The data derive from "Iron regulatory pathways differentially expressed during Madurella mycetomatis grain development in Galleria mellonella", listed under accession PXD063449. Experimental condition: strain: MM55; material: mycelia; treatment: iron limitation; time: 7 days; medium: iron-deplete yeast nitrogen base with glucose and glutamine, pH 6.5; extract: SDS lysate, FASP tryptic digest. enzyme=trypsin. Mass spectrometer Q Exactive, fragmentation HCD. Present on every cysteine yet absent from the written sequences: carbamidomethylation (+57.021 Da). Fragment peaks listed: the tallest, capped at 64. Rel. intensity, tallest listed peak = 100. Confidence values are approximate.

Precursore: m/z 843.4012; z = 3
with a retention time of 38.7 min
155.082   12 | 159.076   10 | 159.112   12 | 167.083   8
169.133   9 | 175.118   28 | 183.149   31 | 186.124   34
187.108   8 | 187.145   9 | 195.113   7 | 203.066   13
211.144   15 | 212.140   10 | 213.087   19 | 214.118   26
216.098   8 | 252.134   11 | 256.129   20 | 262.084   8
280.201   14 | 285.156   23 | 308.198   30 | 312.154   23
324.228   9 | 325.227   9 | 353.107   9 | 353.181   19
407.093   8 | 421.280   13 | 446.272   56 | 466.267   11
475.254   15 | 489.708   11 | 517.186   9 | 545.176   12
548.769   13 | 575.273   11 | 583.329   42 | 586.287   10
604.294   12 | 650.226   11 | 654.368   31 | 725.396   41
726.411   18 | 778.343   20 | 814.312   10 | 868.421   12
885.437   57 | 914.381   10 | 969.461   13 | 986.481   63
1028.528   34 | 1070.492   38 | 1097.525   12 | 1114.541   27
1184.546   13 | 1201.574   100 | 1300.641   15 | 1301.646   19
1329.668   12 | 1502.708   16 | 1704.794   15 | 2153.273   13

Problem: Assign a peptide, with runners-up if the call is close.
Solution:
  TGPPILSSASDSDVSQTCAAHGLTR | 90%

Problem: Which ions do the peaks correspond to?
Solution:
internal GP	155.082
b2	159.076
internal VS-CO	159.112
y1	175.118
internal PI-CO	183.149
y3-H2O++	186.124
internal VS	187.108
internal PP	195.113
internal SD	203.066
internal PI	211.144
internal SQ	216.098
internal GPP	252.134
b3	256.129
internal TC	262.084
internal PPI	308.198
internal PIL	324.228
b4	353.181
internal PPIL	421.280
y4	446.272
b5	466.267
y10-H2O++	548.769
y5	583.329
y6	654.368
y7	725.396
y8	885.437
y9-NH3	969.461
y9	986.481
b22++	1070.492
y10-NH3	1097.525
y10	1114.541
y11-NH3	1184.546
y11	1201.574
y12	1300.641
y12 13C	1301.646
y14	1502.708

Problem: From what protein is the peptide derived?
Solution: Cytidine deaminase (MMYC01_200541, A0A175WGD5), residues 17 to 41.